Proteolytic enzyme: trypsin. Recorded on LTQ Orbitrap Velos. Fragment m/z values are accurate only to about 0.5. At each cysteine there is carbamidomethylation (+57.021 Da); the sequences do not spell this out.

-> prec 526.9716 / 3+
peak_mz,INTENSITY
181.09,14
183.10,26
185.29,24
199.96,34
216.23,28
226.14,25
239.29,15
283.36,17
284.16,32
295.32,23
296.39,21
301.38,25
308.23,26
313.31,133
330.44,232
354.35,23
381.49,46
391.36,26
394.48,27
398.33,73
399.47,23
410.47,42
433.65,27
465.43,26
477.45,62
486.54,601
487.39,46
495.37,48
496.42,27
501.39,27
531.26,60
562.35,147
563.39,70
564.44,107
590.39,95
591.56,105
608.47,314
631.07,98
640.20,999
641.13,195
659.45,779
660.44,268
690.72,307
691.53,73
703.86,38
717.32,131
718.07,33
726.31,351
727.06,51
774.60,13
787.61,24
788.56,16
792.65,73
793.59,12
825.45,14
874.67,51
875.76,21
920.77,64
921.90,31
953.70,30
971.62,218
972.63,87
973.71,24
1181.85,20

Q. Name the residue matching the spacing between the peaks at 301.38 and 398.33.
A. A difference of 96.95 is observed; it matches proline (P), residue mass 97.05.

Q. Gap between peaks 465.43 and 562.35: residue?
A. Observed difference: 96.92. Matching residue: proline (P). Residue mass: 97.05.

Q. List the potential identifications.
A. KATPPIPSKPPGGFGK
Estimated confidence: secure, 99%

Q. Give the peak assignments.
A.
b3-17: 284.16
b3: 301.38
y7^2: 330.44
y8^2: 394.48
b4: 398.33
b4 isotope: 399.47
y5: 465.43
y10^2: 486.54
b5: 495.37
y6: 562.35
y6 isotope: 563.39
b6-18: 590.39
y12^2: 591.56
b6: 608.47
y13-18^2: 631.07
y13^2: 640.20
y7: 659.45
y7 isotope: 660.44
y14^2: 690.72
b15^2 or y15-18^2: 717.32
y15^2: 726.31
y8: 787.61
b8: 792.65
b8 isotope: 793.59
y9: 874.67
y9 isotope: 875.76
b9: 920.77
b9 isotope: 921.90
y10: 971.62
y10 isotope: 972.63
y12: 1181.85

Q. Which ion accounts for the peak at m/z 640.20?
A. The signal at m/z 640.20 is annotated y13^2: the last 13 residues (PPIPSKPPGGFGK), charge 2+.